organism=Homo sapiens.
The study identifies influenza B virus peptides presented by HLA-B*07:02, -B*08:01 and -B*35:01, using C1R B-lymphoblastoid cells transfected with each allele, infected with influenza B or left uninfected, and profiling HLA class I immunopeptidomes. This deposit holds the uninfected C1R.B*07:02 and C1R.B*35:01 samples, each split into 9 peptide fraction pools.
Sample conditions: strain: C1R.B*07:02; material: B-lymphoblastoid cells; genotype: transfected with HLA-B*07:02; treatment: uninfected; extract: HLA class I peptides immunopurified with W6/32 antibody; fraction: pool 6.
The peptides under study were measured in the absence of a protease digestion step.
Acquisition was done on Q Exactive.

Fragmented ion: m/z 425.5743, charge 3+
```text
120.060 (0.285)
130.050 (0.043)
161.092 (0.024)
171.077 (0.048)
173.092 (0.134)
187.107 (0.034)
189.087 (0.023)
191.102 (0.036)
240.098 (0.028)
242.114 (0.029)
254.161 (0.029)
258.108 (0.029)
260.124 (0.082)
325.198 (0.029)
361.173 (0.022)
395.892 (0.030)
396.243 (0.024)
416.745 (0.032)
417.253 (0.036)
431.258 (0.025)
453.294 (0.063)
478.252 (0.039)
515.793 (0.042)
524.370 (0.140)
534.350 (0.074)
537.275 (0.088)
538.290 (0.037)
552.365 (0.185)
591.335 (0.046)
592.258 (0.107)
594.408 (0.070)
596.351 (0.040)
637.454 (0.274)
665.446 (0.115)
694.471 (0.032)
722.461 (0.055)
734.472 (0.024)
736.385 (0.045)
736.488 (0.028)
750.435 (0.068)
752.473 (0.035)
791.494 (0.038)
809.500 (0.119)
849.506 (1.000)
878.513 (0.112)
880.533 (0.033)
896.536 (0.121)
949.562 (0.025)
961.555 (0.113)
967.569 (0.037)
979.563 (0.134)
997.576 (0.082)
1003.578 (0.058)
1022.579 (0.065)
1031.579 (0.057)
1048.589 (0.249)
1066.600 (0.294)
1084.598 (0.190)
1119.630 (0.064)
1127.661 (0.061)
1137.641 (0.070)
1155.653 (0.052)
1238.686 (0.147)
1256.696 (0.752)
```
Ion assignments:
mz,ion
173.092,y2-H2O
191.102,y2
260.124,y3-H2O
325.198,b3
361.173,y4-H2O
396.243,b8-H2O²⁺
453.294,b4
524.370,a5
534.350,b5-H2O
552.365,b5
592.258,y7-H2O
594.408,PRKVL internal
637.454,a6
665.446,b6
694.471,a7
722.461,b7
791.494,b8-H2O
809.500,b8
878.513,b9-H2O
896.536,b9
979.563,b10-H2O
997.576,b10
1066.600,b11-H2O
1084.598,b11
1137.641,b12-H2O
1155.653,b12
Peptide: APRKVLGSSTSAT (confidence 99%)
PTMs: none
Chemical formula: C53H95N17O19
Calculated mass: 1273.6990 Da
Bonds covered: 10 of 12
Organism: Homo sapiens
Measured neutral mass: 1273.701 Da